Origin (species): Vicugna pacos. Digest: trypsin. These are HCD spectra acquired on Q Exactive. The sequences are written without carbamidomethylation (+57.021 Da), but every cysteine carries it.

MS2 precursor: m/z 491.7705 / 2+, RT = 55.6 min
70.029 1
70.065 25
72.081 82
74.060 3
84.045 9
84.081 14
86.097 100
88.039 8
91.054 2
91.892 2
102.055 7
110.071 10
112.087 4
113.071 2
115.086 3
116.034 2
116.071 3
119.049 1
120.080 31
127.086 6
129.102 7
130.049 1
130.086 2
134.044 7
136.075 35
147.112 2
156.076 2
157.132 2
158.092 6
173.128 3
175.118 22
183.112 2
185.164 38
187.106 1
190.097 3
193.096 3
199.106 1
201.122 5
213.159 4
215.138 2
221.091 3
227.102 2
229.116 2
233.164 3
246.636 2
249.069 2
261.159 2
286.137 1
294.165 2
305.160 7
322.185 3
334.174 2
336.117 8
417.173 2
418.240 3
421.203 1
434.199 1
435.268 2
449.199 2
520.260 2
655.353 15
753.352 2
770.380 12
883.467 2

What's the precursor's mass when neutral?
A neutral mass of 981.526 Da follows from (m/z − 1.00728) × 2.

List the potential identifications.
VLDGYLFR [firm]

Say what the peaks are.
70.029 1 unknown
70.065 25 unknown
72.081 82 Imm-V
74.060 3 unknown
84.045 9 unknown
84.081 14 unknown
86.097 100 Imm-L/I
88.039 8 Imm-D
91.054 2 unknown
91.892 2 unknown
102.055 7 unknown
110.071 10 unknown
112.087 4 Imm-R-NH3
113.071 2 unknown
115.086 3 unknown
116.034 2 unknown
116.071 3 unknown
119.049 1 unknown
120.080 31 Imm-F
127.086 6 unknown
129.102 7 unknown
130.049 1 unknown
130.086 2 unknown
134.044 7 unknown
136.075 35 Imm-Y
147.112 2 unknown
156.076 2 unknown
157.132 2 unknown
158.092 6 y1-NH3
173.128 3 unknown
175.118 22 y1
183.112 2 unknown
185.164 38 a2
187.106 1 unknown
190.097 3 unknown
193.096 3 GY-CO internal
199.106 1 unknown
201.122 5 LD-CO internal
213.159 4 b2
215.138 2 unknown
221.091 3 GY internal
227.102 2 unknown
229.116 2 LD internal
233.164 3 LF-CO internal
246.636 2 unknown
249.069 2 unknown
261.159 2 LF internal
286.137 1 LDG internal
294.165 2 unknown
305.160 7 y2-NH3
322.185 3 y2
334.174 2 GYL internal
336.117 8 DGY internal
417.173 2 unknown
418.240 3 y3-NH3
421.203 1 unknown
434.199 1 unknown
435.268 2 y3
449.199 2 LDGY internal
520.260 2 unknown
655.353 15 y5
753.352 2 y6-NH3
770.380 12 y6
883.467 2 y7